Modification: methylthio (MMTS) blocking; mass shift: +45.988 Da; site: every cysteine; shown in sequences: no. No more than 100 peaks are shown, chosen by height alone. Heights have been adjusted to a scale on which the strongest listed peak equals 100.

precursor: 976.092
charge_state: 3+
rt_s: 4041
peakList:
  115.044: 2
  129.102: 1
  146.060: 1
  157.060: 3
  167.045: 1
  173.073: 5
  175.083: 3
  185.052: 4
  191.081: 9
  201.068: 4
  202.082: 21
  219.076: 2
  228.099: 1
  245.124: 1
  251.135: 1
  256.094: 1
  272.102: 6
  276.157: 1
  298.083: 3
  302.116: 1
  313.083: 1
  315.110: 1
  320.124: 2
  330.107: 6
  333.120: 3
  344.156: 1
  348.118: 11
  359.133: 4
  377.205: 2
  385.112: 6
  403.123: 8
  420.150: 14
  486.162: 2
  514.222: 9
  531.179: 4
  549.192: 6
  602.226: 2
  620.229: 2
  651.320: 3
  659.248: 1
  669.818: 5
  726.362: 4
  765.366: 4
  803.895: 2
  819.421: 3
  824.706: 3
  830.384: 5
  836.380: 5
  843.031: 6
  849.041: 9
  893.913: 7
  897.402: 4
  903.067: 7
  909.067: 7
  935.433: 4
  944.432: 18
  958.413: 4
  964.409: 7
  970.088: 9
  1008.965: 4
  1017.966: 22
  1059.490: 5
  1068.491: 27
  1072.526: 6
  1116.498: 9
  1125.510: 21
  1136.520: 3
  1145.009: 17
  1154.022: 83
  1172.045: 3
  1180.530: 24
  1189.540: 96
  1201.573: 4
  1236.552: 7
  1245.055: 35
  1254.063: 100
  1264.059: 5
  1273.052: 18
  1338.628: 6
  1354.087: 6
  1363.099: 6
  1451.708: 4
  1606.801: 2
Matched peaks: 276.157 y2, 377.205 y3, 651.320 y5, 765.366 y6, 1072.526 y9, 1201.573 y10, 1338.628 y11, 669.818 y11 2+, 1451.708 y12, 726.362 y12 2+, 893.913 y15 2+, 944.432 y16 2+, 1017.966 y17 2+, 1068.491 y18 2+, 1125.510 y19 2+, 1154.022 y20 2+, 1189.540 y21 2+, 1254.063 y22 2+, 836.380 y22 3+, 1363.099 y23 2+, 909.067 y23 3+, 202.082 b2, 420.150 b3, 549.192 b4, 620.229 b5, 129.102 y1-H2O, 935.433 y16-H2O 2+, 1008.965 y17-H2O 2+, 1059.490 y18-H2O 2+, 1116.498 y19-H2O 2+, 1145.009 y20-H2O 2+, 1180.530 y21-H2O 2+, 1245.055 y22-H2O 2+, 1354.087 y23-H2O 2+, 403.123 b3-NH3, 531.179 b4-H2O, 602.226 b5-H2O, 659.248 b6-H2O, 970.088 p-H2O 3+, 320.124 internal W[Dioxidation]E-CO, 330.107 internal W[Dioxidation]E-H2O, 333.120 internal NW[Dioxidation], 344.156 internal AGNT, 348.118 internal W[Dioxidation]E
Assignment: SNW[Dioxidation]EAGNTFTCSVLHEGLHNHHTEK (very likely)
Mods: dioxidation on W3
Chemical formula: C123H180N38O42S2
Calculated monoisotopic mass: 2925.2559 Da
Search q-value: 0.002
Stretches of unproven order: S1-N2, C11-V13, G17-H19, E24-K25

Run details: The proteins had been digested by trypsin. Acquired on LTQ Orbitrap Elite.